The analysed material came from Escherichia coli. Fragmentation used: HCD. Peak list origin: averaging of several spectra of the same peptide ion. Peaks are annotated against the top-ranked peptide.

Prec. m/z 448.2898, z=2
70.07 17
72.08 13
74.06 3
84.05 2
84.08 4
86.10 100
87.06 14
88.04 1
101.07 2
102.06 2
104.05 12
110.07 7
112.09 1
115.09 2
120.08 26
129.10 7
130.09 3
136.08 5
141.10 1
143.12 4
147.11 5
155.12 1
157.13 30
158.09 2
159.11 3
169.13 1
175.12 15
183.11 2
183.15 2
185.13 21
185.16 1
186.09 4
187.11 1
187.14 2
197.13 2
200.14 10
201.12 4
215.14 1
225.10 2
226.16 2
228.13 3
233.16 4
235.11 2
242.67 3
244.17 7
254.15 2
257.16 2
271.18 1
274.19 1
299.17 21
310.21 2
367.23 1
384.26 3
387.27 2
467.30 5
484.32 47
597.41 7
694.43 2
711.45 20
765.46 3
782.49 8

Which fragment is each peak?
immonium P at 70.07, immonium V at 72.08, immonium L/I at 86.10, immonium N at 87.06, immonium R-NH3 at 112.09, a2 at 157.13, y1-NH3 at 158.09, y1 at 175.12, b2 at 185.13, int. AN at 186.09, int. NL-CO at 200.14, int. NL at 228.13, y4++ at 242.67, y2-NH3 at 257.16, a3 at 271.18, y2 at 274.19, b3 at 299.17, int. PLV at 310.21, y3 at 387.27, y4-NH3 at 467.30, y4 at 484.32, y5 at 597.41, y6-NH3 at 694.43, y6 at 711.45, y7-NH3 at 765.46, y7 at 782.49

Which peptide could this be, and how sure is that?
LANLPLVR (0.99)

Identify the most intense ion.
mz=86.10; ion=immonium L/I; description=the immonium ion of leucine or isoleucine